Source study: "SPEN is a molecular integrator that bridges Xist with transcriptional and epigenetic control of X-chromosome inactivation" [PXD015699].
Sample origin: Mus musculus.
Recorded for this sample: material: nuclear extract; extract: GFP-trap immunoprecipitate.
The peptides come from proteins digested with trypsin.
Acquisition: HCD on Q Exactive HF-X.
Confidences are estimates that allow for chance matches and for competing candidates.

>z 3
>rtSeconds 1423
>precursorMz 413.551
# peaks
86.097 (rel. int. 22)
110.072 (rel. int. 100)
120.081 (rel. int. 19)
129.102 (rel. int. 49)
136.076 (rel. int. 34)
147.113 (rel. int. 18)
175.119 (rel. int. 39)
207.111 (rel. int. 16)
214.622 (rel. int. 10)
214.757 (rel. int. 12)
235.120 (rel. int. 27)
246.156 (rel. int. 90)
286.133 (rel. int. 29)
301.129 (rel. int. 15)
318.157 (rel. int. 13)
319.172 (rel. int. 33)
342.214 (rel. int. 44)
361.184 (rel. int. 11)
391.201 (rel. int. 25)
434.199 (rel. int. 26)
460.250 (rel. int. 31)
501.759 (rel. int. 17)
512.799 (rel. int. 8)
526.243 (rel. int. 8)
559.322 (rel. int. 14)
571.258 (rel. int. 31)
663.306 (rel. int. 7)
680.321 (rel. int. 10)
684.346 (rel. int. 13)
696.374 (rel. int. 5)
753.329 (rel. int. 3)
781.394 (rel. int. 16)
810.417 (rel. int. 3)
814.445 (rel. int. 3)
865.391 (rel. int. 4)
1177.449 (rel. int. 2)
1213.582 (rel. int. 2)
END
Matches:
  KNWNHVVDAR, secure
Elemental formula: C54H83N19O15; Calculated mass: 1237.6316 Da; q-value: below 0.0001; Protein: SIN3-HDAC complex-associated factor (Sinhcaf, Q8C8M1); Protein's organism: Mus musculus; Neutral mass: 1237.631 Da
Marked peaks:
175.119,y1
246.156,y2
361.184,y3
460.250,y4
559.322,y5
696.374,y6
810.417,y7
680.321,b5
526.243,b4-NH3
663.306,b5-NH3
110.072,imm H